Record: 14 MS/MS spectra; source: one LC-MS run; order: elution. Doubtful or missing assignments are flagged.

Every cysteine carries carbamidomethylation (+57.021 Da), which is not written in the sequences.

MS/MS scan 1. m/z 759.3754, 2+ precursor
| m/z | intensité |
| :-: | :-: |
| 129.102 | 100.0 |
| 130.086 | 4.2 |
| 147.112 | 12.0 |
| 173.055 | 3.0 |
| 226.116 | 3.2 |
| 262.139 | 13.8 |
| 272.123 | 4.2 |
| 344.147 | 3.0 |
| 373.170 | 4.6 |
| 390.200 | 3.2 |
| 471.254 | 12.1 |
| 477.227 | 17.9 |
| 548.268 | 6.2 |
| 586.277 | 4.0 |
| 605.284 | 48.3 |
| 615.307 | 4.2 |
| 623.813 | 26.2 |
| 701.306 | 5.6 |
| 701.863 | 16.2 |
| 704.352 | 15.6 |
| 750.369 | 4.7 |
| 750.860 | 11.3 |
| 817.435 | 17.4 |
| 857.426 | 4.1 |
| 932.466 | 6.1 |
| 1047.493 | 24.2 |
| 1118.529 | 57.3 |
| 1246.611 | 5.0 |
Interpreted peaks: 147.11 (y1 +K), 262.14 (y2 +D), 390.20 (y3 +Q), 477.23 (y4 +S), 548.27 (y5 +A), 605.28 (y6 +G), 704.35 (y7 +V), 817.44 (y8 +L), 932.47 (y9 +D), 1047.49 (y10 +D), 1118.53 (y11 +A), 1246.61 (y12 +K), 623.81 (y12++), 701.86 (y14++ +GV), 173.06 (b2 +DG), 272.12 (b3 +V), 471.25 (b5 +KA), 586.28 (b6 +D), 701.31 (b7 +D), 129.10 (y1-H2O), 130.09 (y1-NH3), 373.17 (y3-NH3), 615.31 (y12-NH3++), 750.37 (p-H2O++), 750.86 (p-NH3++), 344.15 (internal DDL)
Proposed peptide: DGVKADDLVGASQDK (confidence 0.99)
Neutral mass: 1516.736 Da

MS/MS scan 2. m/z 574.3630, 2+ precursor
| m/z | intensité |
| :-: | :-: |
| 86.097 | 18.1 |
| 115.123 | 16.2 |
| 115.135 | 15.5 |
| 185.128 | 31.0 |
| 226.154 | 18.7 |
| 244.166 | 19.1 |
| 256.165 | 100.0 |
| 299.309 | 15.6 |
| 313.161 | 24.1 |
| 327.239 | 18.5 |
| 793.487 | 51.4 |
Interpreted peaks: 244.17 (y2 +PK), 793.49 (y8), 185.13 (b2 +LA), 256.17 (b3 +A), 226.15 (y2-H2O), 86.10 (imm. L/I)
Proposed peptide: LAAVPGAVPKPK (confidence 0.90)
Neutral mass: 1146.711 Da

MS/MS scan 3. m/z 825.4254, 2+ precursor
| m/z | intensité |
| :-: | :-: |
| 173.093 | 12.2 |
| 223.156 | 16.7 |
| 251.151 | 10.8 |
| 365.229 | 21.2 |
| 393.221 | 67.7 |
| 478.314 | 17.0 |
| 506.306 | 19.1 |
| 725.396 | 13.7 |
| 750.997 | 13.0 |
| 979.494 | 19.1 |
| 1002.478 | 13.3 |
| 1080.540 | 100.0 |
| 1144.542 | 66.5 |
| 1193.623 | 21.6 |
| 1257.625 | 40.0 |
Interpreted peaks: 725.40 (y6), 1144.54 (y11), 1257.63 (y12 +I), 393.22 (b4), 506.31 (b5 +I), 979.49 (y10-CH4SO), 1080.54 (y11-CH4SO), 1193.62 (y12-CH4SO), 365.23 (a4), 478.31 (a5), 223.16 (internal HI-CO), 251.15 (internal HI)
Proposed peptide: GVVHITGGGM[Oxidation]PENIPR (confidence 0.60)
Neutral mass: 1648.836 Da

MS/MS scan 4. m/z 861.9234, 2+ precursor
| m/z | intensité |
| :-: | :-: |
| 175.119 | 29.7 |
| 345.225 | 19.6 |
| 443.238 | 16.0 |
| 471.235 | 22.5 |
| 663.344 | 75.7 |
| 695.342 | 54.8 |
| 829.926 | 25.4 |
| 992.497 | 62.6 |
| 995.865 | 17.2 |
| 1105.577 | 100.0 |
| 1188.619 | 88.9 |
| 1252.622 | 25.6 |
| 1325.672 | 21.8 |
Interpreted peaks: 175.12 (y1 +R), 992.50 (y9), 1105.58 (y10 +L), 1252.62 (y11 +M[Oxidation]), 695.34 (y12++ +H), 471.24 (b4), 1188.62 (y11-CH4SO), 1325.67 (y12-CH4SO), 663.34 (y12-CH4SO++), 443.24 (a4), 829.93 (p-CH4SO++)
Proposed peptide: SFVHM[Oxidation]LNSTLTATER (confidence 0.90)
Neutral mass: 1721.832 Da

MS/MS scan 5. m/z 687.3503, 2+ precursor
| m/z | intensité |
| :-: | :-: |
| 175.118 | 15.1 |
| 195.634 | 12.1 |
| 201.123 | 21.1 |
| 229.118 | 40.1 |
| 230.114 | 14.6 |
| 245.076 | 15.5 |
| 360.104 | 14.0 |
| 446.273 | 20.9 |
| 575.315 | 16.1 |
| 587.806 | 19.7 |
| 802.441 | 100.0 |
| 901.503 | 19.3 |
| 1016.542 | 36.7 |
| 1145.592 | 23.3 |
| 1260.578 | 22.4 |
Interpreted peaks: 175.12 (y1 +R), 446.27 (y4 +AIS), 575.32 (y5 +E), 802.44 (y7 +NL), 901.50 (y8 +V), 1016.54 (y9 +D), 1145.59 (y10 +E), 229.12 (b2 +LD), 201.12 (a2), 245.08 (internal DE), 360.10 (internal DED)
Proposed peptide: LDEDVNLEAISR (confidence 0.99)
Neutral mass: 1372.686 Da

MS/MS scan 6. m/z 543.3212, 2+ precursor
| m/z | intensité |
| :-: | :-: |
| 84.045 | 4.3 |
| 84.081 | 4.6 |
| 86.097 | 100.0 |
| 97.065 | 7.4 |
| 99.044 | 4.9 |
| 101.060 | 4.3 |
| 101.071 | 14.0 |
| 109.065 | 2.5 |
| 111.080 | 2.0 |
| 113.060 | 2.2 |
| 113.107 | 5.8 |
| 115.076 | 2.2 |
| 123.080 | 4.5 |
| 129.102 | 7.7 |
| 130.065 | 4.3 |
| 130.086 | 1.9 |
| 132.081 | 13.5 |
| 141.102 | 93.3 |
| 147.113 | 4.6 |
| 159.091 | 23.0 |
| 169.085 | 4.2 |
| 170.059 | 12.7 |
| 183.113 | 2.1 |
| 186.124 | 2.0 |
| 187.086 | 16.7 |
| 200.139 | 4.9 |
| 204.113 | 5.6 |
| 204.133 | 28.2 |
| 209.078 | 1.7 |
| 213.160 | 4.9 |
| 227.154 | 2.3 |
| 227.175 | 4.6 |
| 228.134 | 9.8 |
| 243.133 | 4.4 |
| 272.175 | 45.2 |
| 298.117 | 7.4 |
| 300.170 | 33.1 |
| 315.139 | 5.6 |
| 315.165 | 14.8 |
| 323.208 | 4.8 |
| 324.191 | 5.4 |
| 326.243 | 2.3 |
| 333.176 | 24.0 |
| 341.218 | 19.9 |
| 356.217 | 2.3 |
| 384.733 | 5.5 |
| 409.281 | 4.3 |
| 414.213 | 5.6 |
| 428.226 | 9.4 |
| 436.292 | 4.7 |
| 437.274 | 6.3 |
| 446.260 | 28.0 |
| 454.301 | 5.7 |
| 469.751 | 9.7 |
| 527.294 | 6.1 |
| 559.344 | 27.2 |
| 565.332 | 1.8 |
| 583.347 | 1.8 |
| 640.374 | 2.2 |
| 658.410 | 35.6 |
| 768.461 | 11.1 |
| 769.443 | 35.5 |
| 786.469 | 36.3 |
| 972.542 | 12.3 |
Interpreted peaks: 147.11 (y1 +K), 204.13 (y2 +G), 333.18 (y3 +E), 446.26 (y4 +I), 559.34 (y5 +L), 658.41 (y6 +V), 786.47 (y7 +Q), 972.54 (y8 +W), 300.17 (b2 +IW), 428.23 (b3 +Q), 527.29 (b4 +V), 640.37 (b5 +L), 129.10 (y1-H2O), 130.09 (y1-NH3), 186.12 (y2-H2O), 315.17 (y3-H2O), 768.46 (y7-H2O), 769.44 (y7-NH3), 384.73 (y7-H2O++), 272.18 (a2), 200.14 (internal QV-CO), 213.16 (internal VL), 227.18 (internal LI), 228.13 (internal QV), 243.13 (internal IE), 326.24 (internal VLI), 341.22 (internal QVL), 356.22 (internal LIE), 414.21 (internal WQV), 454.30 (internal QVLI), 84.05 (imm. E-H2O), 84.08 (imm. K-NH3), 86.10 (imm. L/I), 101.07 (imm. Q), 159.09 (imm. W)
Proposed peptide: IWQVLIEGK (confidence 0.99)
Neutral mass: 1084.628 Da

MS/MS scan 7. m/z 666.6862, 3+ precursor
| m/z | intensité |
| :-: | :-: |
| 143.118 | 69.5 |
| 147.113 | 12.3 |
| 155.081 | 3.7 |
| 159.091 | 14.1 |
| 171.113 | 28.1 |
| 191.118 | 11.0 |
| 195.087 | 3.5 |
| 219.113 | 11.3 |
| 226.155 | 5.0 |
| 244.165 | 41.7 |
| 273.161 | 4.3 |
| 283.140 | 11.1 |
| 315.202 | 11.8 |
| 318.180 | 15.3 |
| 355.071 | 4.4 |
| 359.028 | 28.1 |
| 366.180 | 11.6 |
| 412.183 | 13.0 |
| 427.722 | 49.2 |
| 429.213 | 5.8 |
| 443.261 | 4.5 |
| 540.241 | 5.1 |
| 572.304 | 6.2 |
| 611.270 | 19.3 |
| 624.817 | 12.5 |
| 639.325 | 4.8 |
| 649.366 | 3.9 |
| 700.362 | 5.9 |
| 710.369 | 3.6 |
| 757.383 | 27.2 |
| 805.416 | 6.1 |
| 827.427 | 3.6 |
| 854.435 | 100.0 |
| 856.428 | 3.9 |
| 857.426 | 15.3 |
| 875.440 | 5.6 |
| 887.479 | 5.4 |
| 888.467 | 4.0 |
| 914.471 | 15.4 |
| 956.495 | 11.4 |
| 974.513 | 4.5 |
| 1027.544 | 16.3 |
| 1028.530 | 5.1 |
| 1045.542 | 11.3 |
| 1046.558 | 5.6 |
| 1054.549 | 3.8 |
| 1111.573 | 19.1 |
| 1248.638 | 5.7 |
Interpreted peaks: 147.11 (y1 +K), 244.17 (y2 +P), 315.20 (y3 +A), 443.26 (y4 +Q), 572.30 (y5 +E), 700.36 (y6 +Q), 757.38 (y7 +G), 854.44 (y8 +P), 427.72 (y8++), 1054.55 (y10 +TV), 1111.57 (y11 +G), 1248.64 (y12 +H), 624.82 (y12++), 805.42 (y15++ +FLT), 914.47 (y17++ +FA), 171.11 (b2 +AV), 318.18 (b3 +F), 649.37 (b6 +AFL), 887.48 (b8 +TH), 1045.54 (b10 +GT), 226.16 (y2-H2O), 1027.54 (b10-H2O), 143.12 (a2), 155.08 (internal PG), 191.12 (internal FA-CO), 195.09 (internal HG), 219.11 (internal FA), 283.14 (internal PGQ), 366.18 (internal FAF), 412.18 (internal PGQE), 540.24 (internal PGQEQ)
Proposed peptide: AVFAFLTHGTVPGQEQAPK (confidence 0.99)
Neutral mass: 1997.037 Da

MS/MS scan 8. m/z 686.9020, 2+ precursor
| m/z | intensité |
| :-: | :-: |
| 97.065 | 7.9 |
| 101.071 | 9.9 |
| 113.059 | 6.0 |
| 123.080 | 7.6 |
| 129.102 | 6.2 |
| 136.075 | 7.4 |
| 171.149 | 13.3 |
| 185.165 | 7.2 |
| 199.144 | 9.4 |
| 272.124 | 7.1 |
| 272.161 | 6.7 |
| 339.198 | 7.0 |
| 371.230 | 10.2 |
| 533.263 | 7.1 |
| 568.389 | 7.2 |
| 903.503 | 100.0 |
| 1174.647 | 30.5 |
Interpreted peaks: 903.50 (y8), 1174.65 (y11 +SAL), 199.14 (b2 +VV), 339.20 (b4-H2O), 171.15 (a2), 272.16 (internal SAL), 371.23 (internal VSAL), 101.07 (imm. Q), 136.08 (imm. Y)
Proposed peptide: VVSALPLLGQGYR (confidence 0.60)
Neutral mass: 1371.789 Da

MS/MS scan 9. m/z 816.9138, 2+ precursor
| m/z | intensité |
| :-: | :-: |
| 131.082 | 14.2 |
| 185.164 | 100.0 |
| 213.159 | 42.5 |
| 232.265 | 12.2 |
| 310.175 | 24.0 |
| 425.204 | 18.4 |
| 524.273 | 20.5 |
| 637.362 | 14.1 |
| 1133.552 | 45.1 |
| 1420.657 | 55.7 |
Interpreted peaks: 310.18 (y2 +YK), 425.20 (y3 +D), 524.27 (y4 +V), 637.36 (y5 +I), 1133.55 (y9), 1420.66 (y12 +SAE), 213.16 (b2 +LV), 185.16 (a2)
Proposed peptide: LVSAEGYEFIVDYK (confidence 0.90)
Neutral mass: 1631.813 Da

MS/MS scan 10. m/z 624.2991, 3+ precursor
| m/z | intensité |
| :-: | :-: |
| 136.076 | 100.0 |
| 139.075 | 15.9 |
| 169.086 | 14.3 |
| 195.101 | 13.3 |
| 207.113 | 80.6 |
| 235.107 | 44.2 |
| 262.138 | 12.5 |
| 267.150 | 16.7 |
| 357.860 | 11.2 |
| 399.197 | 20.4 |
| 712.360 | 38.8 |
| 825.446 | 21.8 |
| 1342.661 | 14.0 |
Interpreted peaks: 262.14 (y2 +DK), 399.20 (y3 +H), 712.36 (y6 +ELA), 825.45 (y7 +I), 235.11 (b2 +YA), 207.11 (a2), 136.08 (imm. Y)
Proposed peptide: YAFFDTDSVIELAHDK (confidence 0.90)
Neutral mass: 1869.875 Da

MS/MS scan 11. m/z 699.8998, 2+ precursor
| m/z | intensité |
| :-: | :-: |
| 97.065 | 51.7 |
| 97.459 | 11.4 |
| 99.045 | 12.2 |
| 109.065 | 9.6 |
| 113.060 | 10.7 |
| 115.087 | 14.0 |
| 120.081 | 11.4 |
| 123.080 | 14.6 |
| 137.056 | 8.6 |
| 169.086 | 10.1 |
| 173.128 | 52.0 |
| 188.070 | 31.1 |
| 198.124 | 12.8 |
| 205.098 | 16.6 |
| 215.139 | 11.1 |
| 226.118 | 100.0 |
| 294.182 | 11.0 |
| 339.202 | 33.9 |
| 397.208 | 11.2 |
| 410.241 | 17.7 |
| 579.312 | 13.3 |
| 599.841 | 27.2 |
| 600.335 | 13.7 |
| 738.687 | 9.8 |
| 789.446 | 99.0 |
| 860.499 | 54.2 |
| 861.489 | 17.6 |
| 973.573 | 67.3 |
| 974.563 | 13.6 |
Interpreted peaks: 294.18 (y2 +FK), 579.31 (y5 +GEV), 789.45 (y7 +PL), 860.50 (y8 +A), 973.57 (y9 +L), 599.84 (y11++ +PQ), 173.13 (a2), 198.12 (internal PQ-CO), 226.12 (internal PQ), 339.20 (internal IPQ), 397.21 (internal PLGE), 410.24 (internal PQLA), 120.08 (imm. F)
Proposed peptide: SIPQLAPLGEVFK (confidence 0.99)
Neutral mass: 1397.785 Da

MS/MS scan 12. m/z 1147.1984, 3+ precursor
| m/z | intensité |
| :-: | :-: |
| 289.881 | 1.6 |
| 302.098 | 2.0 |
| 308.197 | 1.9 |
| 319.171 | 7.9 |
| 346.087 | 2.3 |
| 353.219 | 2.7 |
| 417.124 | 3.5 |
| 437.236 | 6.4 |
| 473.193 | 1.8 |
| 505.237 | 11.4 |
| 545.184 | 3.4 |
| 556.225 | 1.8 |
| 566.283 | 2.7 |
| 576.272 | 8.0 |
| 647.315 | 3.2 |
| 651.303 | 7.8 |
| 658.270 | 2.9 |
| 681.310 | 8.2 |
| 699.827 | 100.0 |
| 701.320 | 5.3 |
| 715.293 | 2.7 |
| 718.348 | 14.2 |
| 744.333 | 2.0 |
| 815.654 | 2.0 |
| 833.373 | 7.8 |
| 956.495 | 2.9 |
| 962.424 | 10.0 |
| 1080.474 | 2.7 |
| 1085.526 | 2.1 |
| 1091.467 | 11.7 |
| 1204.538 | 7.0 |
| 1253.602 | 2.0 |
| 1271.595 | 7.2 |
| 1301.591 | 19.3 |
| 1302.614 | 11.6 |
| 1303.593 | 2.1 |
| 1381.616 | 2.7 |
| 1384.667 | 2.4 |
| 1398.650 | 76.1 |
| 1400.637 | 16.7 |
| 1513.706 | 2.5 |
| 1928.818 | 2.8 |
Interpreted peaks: 319.17 (y3 +GSR), 505.24 (y5 +GE), 576.27 (y6 +A), 647.32 (y7 +A), 718.35 (y8 +A), 833.37 (y9 +D), 962.42 (y10 +E), 1091.47 (y11 +E), 1204.54 (y12 +L), 1301.59 (y13 +P), 651.30 (y13++), 1398.65 (y14 +P), 699.83 (y14++), 956.50 (b9), 1085.53 (b10 +E), 1271.60 (b12 +EG), 1384.67 (b13 +L), 701.32 (y8-NH3), 473.19 (y10-NH3++), 1381.62 (y14-NH3), 353.22 (b4-H2O), 1253.60 (b12-H2O), 302.10 (internal ADD), 308.20 (internal LPP), 346.09 (internal DDD), 417.12 (internal ADDD), 437.24 (internal PPLE), 566.28 (internal PPLEE), 681.31 (internal PPLEED)
Proposed peptide: LGLSIDEEVEEGLGAADDDLPPLEEDAAAGEGSR (confidence 0.90)
Neutral mass: 3438.573 Da

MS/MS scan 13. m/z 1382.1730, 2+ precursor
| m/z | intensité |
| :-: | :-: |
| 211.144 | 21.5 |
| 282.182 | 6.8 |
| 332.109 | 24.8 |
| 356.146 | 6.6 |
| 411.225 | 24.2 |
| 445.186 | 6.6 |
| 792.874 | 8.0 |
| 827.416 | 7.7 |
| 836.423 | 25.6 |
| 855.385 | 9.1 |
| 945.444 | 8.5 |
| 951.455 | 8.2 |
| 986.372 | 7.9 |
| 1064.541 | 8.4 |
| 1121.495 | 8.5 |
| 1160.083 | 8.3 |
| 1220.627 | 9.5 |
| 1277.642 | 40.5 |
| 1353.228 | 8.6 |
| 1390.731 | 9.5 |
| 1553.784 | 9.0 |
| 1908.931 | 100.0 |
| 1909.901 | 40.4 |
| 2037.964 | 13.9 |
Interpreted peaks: 836.42 (y7), 951.46 (y8 +D), 1064.54 (y9 +L), 1220.63 (y11 +GV), 1277.64 (y12 +G), 1390.73 (y13 +L), 1553.78 (y14 +Y), 1908.93 (y17 +PEE), 2037.96 (y18 +E), 1160.08 (y21++ +PLA), 332.11 (b3 +SDE), 445.19 (b4 +L), 1909.90 (b18-H2O), 211.14 (internal LP), 282.18 (internal PLA), 356.15 (internal EPE), 411.23 (internal PLAE)
Proposed peptide: SDELPLAEPEEYLGGVLDFTGELNR (confidence 0.90)
Neutral mass: 2762.331 Da

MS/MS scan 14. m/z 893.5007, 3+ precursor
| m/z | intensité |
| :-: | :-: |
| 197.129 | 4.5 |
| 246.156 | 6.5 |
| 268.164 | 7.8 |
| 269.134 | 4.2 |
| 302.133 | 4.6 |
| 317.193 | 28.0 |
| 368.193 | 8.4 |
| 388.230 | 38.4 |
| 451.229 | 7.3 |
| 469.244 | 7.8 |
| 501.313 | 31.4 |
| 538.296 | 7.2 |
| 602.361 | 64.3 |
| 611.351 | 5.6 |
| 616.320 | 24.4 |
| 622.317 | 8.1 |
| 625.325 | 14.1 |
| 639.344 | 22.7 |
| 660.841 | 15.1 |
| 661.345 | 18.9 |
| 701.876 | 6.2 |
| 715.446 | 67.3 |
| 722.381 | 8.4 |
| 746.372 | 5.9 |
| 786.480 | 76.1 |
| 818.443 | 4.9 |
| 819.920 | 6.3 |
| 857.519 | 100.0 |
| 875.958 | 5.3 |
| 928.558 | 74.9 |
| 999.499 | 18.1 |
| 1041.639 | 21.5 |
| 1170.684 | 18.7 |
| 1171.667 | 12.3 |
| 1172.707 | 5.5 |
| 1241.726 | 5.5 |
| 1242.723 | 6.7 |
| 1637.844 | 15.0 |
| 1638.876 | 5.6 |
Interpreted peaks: 246.16 (y2 +AR), 317.19 (y3 +A), 388.23 (y4 +A), 501.31 (y5 +L), 602.36 (y6 +T), 715.45 (y7 +L), 786.48 (y8 +A), 857.52 (y9 +A), 928.56 (y10 +A), 1041.64 (y11 +L), 1170.68 (y12 +E), 1241.73 (y13 +A), 268.16 (b3 +GIP), 538.30 (b6 +VGN), 639.34 (b7 +T), 1637.84 (b17), 622.32 (b7-NH3), 611.35 (a7), 197.13 (internal PV), 302.13 (internal TAE), 368.19 (internal PVGN), 469.24 (internal PVGNT), 1242.72 (y13 isotope)
Proposed peptide: GIPVGNTPGVLTETTAELAAALTLAAAR (confidence 0.90)
Neutral mass: 2677.480 Da

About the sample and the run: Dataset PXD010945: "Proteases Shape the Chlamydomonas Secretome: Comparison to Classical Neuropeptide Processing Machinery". The sample was sourced from Chlamydomonas reinhardtii. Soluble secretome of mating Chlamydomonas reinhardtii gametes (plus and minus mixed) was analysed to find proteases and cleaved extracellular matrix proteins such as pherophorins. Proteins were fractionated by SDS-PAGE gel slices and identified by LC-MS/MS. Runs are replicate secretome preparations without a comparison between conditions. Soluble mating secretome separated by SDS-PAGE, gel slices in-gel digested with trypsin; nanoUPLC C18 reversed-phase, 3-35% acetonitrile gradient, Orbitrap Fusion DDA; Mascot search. Experimental condition: material: soluble secretome of mating gametes; extract: SDS-PAGE gel slice, tryptic digest. The proteins had been digested by trypsin. Run on Orbitrap Fusion.